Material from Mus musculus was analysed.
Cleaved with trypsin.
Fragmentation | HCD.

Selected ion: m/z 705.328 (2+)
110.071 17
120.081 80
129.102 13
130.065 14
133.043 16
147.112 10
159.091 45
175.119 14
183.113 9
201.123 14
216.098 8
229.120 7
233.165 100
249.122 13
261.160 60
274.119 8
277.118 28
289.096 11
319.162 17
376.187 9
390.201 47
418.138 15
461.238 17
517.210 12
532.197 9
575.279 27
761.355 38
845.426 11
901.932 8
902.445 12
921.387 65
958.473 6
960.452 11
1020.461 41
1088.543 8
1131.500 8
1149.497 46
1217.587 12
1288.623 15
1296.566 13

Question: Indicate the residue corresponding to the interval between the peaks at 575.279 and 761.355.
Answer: The gap comes to 186.076. The residue that fits is tryptophan (W), residue mass 186.079.

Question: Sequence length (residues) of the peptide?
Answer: 12 residues.

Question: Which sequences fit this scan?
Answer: IFEVC[Carbamidomethyl]WNAAGDK [0.99]

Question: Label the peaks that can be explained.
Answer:
- 120.081: F immonium
- 129.102: y1-H2O
- 133.043: C(cam) immonium
- 147.112: y1
- 159.091: W immonium
- 201.123: internal EV-CO
- 229.120: internal EV
- 233.165: a2
- 249.122: internal FE-CO
- 261.160: b2
- 277.118: internal FE
- 319.162: y3
- 376.187: internal FEV
- 390.201: b3
- 461.238: y5
- 532.197: internal C[Carbamidomethyl]WNA
- 575.279: y6
- 761.355: y7
- 921.387: y8
- 1020.461: b8
- 1131.500: b10-NH3
- 1149.497: y10
- 1296.566: y11

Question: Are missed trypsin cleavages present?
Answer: None present.